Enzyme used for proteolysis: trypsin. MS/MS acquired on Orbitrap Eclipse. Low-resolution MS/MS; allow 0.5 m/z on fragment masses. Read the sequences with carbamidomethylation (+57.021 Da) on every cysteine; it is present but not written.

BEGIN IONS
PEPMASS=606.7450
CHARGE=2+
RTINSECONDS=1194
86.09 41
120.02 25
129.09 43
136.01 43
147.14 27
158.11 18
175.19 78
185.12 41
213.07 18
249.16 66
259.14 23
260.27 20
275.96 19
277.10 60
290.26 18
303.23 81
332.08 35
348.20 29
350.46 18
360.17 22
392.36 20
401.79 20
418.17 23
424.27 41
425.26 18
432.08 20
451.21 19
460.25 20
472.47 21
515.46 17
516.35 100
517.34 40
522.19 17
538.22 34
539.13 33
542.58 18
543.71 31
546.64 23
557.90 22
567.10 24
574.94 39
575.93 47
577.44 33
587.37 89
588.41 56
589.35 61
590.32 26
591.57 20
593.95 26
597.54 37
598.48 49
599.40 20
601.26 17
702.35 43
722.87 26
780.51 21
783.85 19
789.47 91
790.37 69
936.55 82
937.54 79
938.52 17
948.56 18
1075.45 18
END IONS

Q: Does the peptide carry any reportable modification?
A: Yes - oxidation on M1.

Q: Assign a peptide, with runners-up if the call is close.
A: M[Oxidation]EFSDAPEDR
Certainty: 99%

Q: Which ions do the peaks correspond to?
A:
* 516.35 = y4
* 789.47 = y7
* 587.37 = y5
* 936.55 = y8
* 175.19 = y1
* 249.16 = a2
* 277.10 = b2
* 702.35 = y6
* 424.27 = b3
* 517.34 = y4 isotope
* 597.54 = precursor-18^2
* 259.14 = b2-18
* 158.11 = y1-17
* 290.26 = y2

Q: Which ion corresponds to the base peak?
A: That peak, m/z 516.35, is y4: the last 4 residues (PEDR), charge 1+.

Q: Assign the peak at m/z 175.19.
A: The peak at m/z 175.19 is the ion y1, which here means the last residue (R), charge 1+.

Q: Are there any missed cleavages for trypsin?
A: No missed sites.

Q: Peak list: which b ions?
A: b2 and b3.